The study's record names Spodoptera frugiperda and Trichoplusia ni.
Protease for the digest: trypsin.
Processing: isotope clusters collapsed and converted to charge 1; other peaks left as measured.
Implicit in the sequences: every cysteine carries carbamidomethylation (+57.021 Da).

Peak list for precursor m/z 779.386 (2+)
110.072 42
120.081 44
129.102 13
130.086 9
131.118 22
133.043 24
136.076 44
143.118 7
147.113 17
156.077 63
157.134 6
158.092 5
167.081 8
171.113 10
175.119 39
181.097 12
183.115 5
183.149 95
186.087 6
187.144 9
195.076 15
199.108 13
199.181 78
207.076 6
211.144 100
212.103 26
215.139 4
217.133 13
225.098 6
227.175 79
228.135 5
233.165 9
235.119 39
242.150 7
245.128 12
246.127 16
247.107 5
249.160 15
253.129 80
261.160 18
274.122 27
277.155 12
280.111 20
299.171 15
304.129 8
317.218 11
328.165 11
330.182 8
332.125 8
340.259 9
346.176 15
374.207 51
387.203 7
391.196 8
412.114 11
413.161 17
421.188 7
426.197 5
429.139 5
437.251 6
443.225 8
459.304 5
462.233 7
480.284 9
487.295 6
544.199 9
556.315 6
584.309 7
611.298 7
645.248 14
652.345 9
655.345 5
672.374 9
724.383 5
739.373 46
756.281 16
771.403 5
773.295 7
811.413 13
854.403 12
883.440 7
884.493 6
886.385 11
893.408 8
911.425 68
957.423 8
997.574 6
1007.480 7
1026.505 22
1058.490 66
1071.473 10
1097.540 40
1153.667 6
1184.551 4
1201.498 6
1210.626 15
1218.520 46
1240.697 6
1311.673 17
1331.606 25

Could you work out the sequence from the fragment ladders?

The precursor ion at m/z 779.386 carries charge 2+, so its neutral mass is 1556.757 Da.

y series from the C-terminal end, starting value H2O + H+ (19.018):
y1 175.119: +156.101 = R
y3 437.251: +262.132 = a gap (could be V + Y, in either order)
y5 652.345: +215.094 = a gap (could be N + T, or Q + S, in either order)
y6 739.373: +87.028 = S
y7 854.403: +115.030 = D
y8 911.425: +57.022 = G
y9 1058.490: +147.065 = F
y10 1218.520: +160.030 = C(+57.02)
y11 1331.606: +113.086 = L/I
Gap between the last y ion and the whole peptide (MH+): 226.16 = maybe L/I + L/I

b ladder as read from the N-terminus, with a proton (1.007) as the base:
b2 227.175: +226.168 = maybe L/I + L/I
b3 340.259: +113.084 = L/I

Sequence with mass gaps: (226.168 Da)LCFGDS(215.094 Da)(262.132 Da)R. Any L could be I.

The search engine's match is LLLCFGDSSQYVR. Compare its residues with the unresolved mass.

- LL: calculated 226.168, observed 226.168
- SQ: calculated 215.091, observed 215.094
- YV: calculated 262.132, observed 262.132
Peptide mass: 1556.766 Da (calculated).

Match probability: 90%
What each peak is:
| m/z | ion |
|---|---|
| 120.081 | imm F |
| 133.043 | imm C(cam) |
| 136.076 | imm Y |
| 158.092 | y1-NH3 |
| 175.119 | y1 |
| 199.181 | a2 |
| 227.175 | b2 |
| 340.259 | b3 |
| 391.196 | internal-QYV |
| 421.188 | internal-LCF |
| 437.251 | y3 |
| 652.345 | y5 |
| 739.373 | y6 |
| 854.403 | y7 |
| 893.408 | y8-H2O |
| 911.425 | y8 |
| 1058.490 | y9 |
| 1201.498 | y10-NH3 |
| 1218.520 | y10 |
| 1331.606 | y11 |